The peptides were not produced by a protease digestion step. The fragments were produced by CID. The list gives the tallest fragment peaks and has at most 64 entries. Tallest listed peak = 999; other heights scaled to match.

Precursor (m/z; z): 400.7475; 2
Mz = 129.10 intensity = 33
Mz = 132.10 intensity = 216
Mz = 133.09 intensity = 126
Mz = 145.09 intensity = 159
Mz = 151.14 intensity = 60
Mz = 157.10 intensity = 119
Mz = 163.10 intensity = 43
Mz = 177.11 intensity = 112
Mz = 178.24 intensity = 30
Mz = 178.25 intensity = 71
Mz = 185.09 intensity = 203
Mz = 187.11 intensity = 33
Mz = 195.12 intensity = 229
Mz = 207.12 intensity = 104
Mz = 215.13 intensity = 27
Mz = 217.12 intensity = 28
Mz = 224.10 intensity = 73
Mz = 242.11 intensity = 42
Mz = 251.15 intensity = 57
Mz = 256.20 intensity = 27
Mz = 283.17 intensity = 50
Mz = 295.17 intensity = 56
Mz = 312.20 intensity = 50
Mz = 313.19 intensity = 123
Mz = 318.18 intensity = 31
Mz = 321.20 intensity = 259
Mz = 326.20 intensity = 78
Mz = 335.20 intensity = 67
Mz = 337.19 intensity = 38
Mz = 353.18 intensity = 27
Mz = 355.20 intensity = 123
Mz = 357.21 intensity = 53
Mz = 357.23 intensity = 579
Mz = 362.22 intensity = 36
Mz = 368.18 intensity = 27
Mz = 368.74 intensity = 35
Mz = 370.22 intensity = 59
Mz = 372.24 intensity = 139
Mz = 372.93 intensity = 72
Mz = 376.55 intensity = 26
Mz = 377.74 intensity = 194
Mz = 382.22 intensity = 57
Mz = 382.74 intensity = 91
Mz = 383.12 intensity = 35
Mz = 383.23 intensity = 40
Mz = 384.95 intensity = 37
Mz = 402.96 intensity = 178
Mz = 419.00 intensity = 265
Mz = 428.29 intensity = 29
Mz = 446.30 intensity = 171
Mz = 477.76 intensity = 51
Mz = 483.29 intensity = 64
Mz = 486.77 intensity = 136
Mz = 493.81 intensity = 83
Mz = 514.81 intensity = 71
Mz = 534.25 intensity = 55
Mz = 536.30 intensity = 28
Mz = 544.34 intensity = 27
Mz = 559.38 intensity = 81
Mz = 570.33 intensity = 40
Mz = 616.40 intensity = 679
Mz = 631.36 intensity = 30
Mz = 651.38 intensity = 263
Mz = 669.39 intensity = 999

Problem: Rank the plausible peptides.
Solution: SPGLKSVL
Assignment confidence: 0.90
Alternative assignments: SPGLSKVL [0.05]
The fragments do not clearly separate these candidates.

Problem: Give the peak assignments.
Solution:
669.39  b(7)
616.40  y(6)
357.23  y(7)++
651.38  b(7)-H2O
132.10  y(1)
185.09  b(2)
446.30  y(4)
355.20  b(4)
157.10  a(2)
559.38  y(5)
326.20  b(7)-H2O++
224.10  b(3)-H2O
335.20  b(7)++
483.29  b(5)
242.11  b(3)
570.33  b(6)
337.19  b(4)-H2O
187.11  SV internal
428.29  y(4)-H2O

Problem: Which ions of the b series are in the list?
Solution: b2, b3, b4, b5, b6 and b7.

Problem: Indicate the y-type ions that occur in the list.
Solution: y1, y4, y5, y6 and y7.

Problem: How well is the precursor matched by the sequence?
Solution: Theory gives m/z 400.7475; the error is then +0.1 ppm.